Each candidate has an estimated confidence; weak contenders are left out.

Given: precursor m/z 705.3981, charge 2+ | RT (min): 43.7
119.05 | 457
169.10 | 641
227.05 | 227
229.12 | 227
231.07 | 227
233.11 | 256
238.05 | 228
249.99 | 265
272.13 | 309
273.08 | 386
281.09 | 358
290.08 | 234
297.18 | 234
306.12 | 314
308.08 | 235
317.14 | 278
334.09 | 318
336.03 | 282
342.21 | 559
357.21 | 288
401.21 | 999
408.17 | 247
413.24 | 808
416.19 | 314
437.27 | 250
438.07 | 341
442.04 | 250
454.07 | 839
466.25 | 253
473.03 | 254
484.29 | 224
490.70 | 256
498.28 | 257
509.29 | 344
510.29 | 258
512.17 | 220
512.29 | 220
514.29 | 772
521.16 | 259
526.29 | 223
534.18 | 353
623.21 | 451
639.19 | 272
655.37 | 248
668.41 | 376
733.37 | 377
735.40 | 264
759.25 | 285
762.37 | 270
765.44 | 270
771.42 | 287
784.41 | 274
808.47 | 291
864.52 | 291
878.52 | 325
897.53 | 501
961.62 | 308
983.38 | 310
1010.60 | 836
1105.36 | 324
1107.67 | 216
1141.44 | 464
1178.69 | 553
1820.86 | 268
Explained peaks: 229.12 -> b2, 233.11 -> y2, 342.21 -> b3, 401.21 -> y4, 413.24 -> b4, 510.29 -> b5, 514.29 -> y5, 878.52 -> b9-H2O
Peptide call: LDLAPSSLVLPAVD, high, 99%
PTMs: none
Elemental formula: C64H108N14O21
Backbone bonds with an ion: 7 of 13
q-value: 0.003
Protein: V-type proton ATPase subunit S1 (ATP6AP1, Q15904)
Position in protein: 124-137
Protein's organism: Homo sapiens
Observed mass: 1408.782 Da
Order not fixed by the main ion series: L1-D2, S6-V9, P11-A12, V13-D14

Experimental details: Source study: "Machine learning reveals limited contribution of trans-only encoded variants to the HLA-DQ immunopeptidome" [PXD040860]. Sampled organism(s): Homo sapiens. Recorded for this sample: run type: fraction series; strain: IHW09052; material: HLA-homozygous B lymphoblastoid cells; medium: RPMI with 15% fetal bovine serum and sodium pyruvate; extract: HLA-DQ-bound peptides (SPVL3 antibody affinity eluate); fraction: RP-HPLC fraction 25. The analysis was done without digesting the sample with a protease. Which instrument? TripleTOF 5600.